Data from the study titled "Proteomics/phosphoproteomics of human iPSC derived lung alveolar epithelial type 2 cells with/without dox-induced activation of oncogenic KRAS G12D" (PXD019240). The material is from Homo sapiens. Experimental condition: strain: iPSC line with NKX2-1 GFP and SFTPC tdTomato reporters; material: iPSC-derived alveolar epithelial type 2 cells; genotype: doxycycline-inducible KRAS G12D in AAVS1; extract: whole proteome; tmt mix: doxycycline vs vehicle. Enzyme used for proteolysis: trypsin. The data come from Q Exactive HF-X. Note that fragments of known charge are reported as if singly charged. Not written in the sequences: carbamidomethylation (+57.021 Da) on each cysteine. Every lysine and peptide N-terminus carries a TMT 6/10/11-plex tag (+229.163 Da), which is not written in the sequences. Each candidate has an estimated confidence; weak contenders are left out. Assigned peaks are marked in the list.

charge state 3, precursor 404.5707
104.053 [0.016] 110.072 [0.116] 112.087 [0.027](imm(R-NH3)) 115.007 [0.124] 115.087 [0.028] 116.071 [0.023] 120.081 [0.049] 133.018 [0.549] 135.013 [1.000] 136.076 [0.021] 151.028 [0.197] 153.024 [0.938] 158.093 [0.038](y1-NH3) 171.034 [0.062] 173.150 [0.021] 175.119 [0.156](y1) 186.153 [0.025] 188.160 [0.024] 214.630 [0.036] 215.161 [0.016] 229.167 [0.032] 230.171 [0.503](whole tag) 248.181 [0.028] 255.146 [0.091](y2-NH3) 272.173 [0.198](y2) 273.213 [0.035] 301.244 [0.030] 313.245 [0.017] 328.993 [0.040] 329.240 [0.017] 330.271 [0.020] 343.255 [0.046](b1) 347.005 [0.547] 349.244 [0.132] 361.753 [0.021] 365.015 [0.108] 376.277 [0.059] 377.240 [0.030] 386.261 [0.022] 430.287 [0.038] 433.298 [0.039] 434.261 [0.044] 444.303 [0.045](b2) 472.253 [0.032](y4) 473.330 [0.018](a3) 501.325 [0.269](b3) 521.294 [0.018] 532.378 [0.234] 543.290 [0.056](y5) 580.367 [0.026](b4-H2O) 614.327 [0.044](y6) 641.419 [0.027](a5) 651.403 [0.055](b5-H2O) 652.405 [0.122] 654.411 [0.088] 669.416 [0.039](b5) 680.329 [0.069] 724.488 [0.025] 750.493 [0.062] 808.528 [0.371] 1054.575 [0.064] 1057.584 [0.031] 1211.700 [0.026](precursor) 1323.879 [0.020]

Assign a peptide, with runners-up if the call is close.
LTGPAAAEPR [99%]

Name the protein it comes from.
Lysophosphatidylserine lipase ABHD12 (ABHD12, Q8N2K0), residues 42 to 51.

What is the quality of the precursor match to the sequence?
Taking 404.5697 as the calculated m/z, the error equals +2.5 ppm.

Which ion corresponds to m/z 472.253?
mz=472.253; ion=y4; description=the last 4 residues (AEPR), charge 1+

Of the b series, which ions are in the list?
b1, b2, b3 and b5.